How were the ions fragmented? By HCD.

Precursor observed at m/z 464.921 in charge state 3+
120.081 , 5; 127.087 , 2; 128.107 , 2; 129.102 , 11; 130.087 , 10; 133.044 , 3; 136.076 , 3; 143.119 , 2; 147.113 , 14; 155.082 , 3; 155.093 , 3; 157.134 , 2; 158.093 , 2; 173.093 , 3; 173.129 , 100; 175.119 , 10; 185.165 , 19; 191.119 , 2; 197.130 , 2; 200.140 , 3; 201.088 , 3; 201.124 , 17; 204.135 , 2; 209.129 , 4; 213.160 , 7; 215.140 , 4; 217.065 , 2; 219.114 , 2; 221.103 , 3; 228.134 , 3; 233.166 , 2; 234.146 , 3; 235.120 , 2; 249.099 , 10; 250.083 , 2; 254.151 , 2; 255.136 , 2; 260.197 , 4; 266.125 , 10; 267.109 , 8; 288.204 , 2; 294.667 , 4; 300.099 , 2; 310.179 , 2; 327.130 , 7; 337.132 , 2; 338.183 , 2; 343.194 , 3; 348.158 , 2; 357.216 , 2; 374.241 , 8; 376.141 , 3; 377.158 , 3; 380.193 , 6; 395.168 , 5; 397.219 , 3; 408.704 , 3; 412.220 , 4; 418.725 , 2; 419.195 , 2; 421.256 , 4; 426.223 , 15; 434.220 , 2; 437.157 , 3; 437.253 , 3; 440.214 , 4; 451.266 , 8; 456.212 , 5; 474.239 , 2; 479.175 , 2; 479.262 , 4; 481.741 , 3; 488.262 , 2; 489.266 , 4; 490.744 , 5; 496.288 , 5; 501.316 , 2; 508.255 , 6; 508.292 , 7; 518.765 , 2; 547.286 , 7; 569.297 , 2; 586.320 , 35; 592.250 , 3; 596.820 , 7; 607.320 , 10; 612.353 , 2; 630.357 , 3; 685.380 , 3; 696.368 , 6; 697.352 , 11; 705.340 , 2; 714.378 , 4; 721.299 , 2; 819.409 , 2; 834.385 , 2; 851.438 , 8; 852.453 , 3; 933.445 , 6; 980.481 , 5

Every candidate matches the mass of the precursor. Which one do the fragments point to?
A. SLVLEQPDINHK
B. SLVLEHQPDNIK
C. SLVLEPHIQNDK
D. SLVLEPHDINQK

The answer is B, SLVLEHQPDNIK. Matched ions (b and y): 8 for A, 13 for B, 8 for C and 8 for D.

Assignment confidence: confident
Identified fragments:
147.113 → y1
260.197 → y2
374.241 → y3
489.266 → y4
586.320 → y5
714.378 → y6
851.438 → y7
426.223 → y7 2+
980.481 → y8
490.744 → y8 2+
547.286 → y9 2+
596.820 → y10 2+
201.124 → b2
129.102 → y1-H2O
130.087 → y1-NH3
357.216 → y3-NH3
569.297 → y5-NH3
696.368 → y6-H2O
697.352 → y6-NH3
481.741 → y8-H2O 2+
173.129 → a2
185.165 → int LV-CO
200.140 → int NI-CO
213.160 → int LV
228.134 → int NI
249.099 → int EH-H2O
266.125 → int HQ
267.109 → int EH
327.130 → int PDN
377.158 → int EHQ-H2O
380.193 → int LEH
395.168 → int EHQ
440.214 → int PDNI
479.262 → int VLEH
508.255 → int LEHQ